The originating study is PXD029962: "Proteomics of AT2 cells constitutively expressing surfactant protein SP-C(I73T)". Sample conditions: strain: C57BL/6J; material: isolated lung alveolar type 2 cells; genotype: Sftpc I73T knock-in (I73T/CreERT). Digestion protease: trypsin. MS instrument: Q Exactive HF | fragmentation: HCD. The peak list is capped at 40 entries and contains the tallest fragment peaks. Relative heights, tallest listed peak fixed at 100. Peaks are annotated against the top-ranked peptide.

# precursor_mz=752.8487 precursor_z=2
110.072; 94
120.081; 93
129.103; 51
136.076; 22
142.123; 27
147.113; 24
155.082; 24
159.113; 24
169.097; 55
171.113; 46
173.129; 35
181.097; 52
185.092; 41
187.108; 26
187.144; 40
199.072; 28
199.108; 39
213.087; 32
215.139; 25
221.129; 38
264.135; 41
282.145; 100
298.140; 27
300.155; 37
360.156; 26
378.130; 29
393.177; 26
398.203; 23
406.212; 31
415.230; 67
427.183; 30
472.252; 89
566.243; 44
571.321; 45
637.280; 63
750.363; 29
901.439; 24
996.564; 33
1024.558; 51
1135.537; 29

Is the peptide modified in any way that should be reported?
The answer is yes: carbamidomethylation on C9 and carbamidomethylation on C10.

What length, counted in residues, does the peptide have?
12 amino acid residues.

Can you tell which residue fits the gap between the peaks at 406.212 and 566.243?
A residue mass of 160.031, that of cysteine (C) with carbamidomethylation, matches the observed gap of 160.031.

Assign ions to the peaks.
ion	m/z
immonium F	120.081
y1-H2O	129.103
immonium Y	136.076
y1	147.113
a2	187.144
b2	215.139
internal-FDD	378.130
y3	406.212
y4	566.243
y5	637.280
y6	750.363

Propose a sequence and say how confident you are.
ITFDDYIAC[Carbamidomethyl]C[Carbamidomethyl]VK - 0.99

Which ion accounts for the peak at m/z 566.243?
At m/z 566.243 the ion is y4, which denotes the last 4 residues (CCVK), charge 1+.

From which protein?
Sorcin (Sri, Q6P069), residues 154 to 165.

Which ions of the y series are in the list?
y1, y3, y4, y5 and y6.